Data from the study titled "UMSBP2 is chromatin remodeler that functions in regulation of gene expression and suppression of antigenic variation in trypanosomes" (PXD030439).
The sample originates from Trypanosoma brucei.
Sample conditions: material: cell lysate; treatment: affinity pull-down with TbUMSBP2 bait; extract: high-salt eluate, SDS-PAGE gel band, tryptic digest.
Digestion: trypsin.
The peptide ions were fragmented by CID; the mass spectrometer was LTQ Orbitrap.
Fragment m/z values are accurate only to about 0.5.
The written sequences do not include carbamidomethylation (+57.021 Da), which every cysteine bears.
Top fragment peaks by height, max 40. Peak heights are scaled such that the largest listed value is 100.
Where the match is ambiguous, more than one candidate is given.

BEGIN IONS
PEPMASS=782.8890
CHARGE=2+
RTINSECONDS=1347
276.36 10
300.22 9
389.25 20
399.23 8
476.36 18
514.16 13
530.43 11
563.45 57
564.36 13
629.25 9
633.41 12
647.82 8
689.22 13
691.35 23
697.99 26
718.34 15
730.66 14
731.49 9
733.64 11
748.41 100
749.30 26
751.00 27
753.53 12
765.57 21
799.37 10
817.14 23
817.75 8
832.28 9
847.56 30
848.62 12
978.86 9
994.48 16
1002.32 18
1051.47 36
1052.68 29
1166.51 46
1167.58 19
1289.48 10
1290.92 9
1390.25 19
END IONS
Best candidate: VAEVDGM(+15.99)VGQSSLTR
How sure: firm
Modifications: oxidation on M7
Precursor mass error: +4.6 ppm
Explained intensity: 74%
Backbone bonds with an ion: 13 of 14
Species: Trypanosoma brucei
Residues whose order the peaks leave open: T14-R15
Fragment matches: y7 (748.41), y5 (563.45), y11 (1166.51), y10 (1051.47), y8 (847.56), y13^2 (697.99), y7+i (749.30), b8 (817.14), y6 (691.35), y3 (389.25), y11+i (1167.58), b10 (1002.32), y4 (476.36), y9 (994.48), b7 (718.34), y5+i (564.36), b5 (514.16), y8+i (848.62), y12^2 (633.41), y14^2 (733.64), y2 (276.36), b13 (1289.48), b8-H2O (799.37), b3 (300.22), b4 (399.23)